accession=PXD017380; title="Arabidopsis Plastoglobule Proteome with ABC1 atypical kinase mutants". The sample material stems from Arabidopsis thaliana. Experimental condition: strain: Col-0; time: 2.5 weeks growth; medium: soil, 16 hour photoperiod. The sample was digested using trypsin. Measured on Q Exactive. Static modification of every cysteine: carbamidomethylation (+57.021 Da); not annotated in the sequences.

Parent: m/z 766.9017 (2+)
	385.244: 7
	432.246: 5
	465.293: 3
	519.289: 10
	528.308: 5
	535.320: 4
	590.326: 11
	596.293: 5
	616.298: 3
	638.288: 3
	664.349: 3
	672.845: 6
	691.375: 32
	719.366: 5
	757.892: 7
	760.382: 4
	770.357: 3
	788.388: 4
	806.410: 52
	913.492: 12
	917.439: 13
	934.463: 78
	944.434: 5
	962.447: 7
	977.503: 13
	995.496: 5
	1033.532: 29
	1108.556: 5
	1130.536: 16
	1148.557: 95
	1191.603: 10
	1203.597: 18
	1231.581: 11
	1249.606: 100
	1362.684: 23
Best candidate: GLLTS(+27.99)VQDTASSVAR
Confidence: 90%
Not ruled out: nothing close
Modified residues: formylation on S5 | Formula: C63H109N19O25 | Monoisotopic mass: 1531.7842 Da | Error: +3.0 ppm | Cleavages seen: 9 of 14 | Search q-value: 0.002 | Neutral mass: 1531.789 Da
Fragment annotation: 1249.606 -> y12; 1148.557 -> y11; 934.463 -> y9; 806.410 -> y8; 691.375 -> y7; 1033.532 -> y10; 1362.684 -> y13; 1130.536 -> y11-H2O; 917.439 -> y9-NH3; 590.326 -> y6; 1231.581 -> y12-H2O; 519.289 -> y5; 385.244 -> b4; 757.892 -> p-H2O++; 672.845 -> y13-H2O++; 788.388 -> y8-H2O; 616.298 -> y12-H2O++